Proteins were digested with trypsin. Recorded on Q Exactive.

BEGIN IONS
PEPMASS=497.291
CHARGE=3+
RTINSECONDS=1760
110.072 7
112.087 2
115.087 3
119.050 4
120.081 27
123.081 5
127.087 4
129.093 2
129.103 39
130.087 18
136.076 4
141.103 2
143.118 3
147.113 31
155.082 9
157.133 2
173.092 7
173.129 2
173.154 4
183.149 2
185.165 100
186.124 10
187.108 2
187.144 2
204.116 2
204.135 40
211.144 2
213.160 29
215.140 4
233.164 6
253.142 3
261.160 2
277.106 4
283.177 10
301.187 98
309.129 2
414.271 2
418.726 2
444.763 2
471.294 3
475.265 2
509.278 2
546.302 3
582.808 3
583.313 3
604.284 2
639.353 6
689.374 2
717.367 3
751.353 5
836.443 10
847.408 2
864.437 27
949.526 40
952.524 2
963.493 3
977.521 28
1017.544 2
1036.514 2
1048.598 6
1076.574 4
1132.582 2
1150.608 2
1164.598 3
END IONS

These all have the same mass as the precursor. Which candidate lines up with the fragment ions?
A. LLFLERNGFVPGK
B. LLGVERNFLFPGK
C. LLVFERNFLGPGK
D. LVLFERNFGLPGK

D - LVLFERNFGLPGK. Matched b and y ions by option: 3 for A, 3 for B, 9 for C and 11 for D.

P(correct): 0.99
Assignments: y(1) 147.113, y(2) 204.135, y(3) 301.187, y(4) 414.271, y(5) 471.294, y(8)++ 444.763, y(9) 1017.544, y(9)++ 509.278, y(10)++ 582.808, y(11)++ 639.353, b(2) 213.160, y(1)-H2O 129.103, y(1)-NH3 130.087, y(2)-H2O 186.124, y(2)-NH3 187.108, y(3)-H2O 283.177, a(2) 185.165, PG-CO internal 127.087, PG internal 155.082, LP-CO internal 183.149, LP internal 211.144, LF-CO internal 233.164, LF internal 261.160, LFER internal 546.302, immonium R-NH3 112.087, immonium F 120.081, y(10)++ isotope 583.313